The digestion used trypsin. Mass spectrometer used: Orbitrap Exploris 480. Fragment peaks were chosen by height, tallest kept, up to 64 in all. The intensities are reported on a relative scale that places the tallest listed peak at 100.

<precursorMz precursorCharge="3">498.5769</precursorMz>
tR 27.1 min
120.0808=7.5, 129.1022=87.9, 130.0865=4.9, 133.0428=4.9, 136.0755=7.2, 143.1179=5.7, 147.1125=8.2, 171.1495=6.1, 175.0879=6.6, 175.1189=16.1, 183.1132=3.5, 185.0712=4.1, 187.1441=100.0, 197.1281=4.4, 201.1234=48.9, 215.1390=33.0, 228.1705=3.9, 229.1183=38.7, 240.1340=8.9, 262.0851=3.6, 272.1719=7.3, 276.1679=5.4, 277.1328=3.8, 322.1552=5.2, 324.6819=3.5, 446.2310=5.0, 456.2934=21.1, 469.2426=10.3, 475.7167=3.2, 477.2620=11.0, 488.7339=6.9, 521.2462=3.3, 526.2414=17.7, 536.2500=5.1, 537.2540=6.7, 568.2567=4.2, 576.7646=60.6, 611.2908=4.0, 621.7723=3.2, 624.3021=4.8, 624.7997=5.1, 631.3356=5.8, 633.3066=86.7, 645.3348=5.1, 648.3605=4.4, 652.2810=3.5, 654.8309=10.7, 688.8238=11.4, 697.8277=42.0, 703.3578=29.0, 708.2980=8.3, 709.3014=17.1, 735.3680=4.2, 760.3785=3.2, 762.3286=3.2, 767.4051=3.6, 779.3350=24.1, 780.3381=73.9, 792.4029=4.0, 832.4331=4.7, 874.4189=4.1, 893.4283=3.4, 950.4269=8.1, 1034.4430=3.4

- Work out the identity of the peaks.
  175.1189  y1 +R
272.1719  y2 +P
648.3605  y5 +GYR
324.6819  y5^2
526.2414  y8^2 +C(+57.02)NE
576.7646  y9^2 +T
633.3066  y10^2 +I
697.8277  y11^2 +E
229.1183  b2 +VE
631.3356  y5-NH3
760.3785  y6-NH3
874.4189  y7-NH3
1034.4430  y8-NH3
568.2567  y9-NH3^2
624.3021  y10-H2O^2
624.7997  y10-NH3^2
688.8238  y11-H2O^2
201.1234  a2
133.0428  immonium C(cam)
136.0755  immonium Y

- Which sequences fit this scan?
  VEITC(+57.02)NEGYRPR (0.99)

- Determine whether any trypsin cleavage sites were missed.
  None present.

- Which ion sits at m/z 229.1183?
  The ion observed at m/z 229.1183 is b2. It represents the first 2 residues (VE), charge 1+.

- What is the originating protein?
  Sushi domain-containing protein (A0A8C4NNZ1), residues 639 to 650.

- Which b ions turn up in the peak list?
  b2.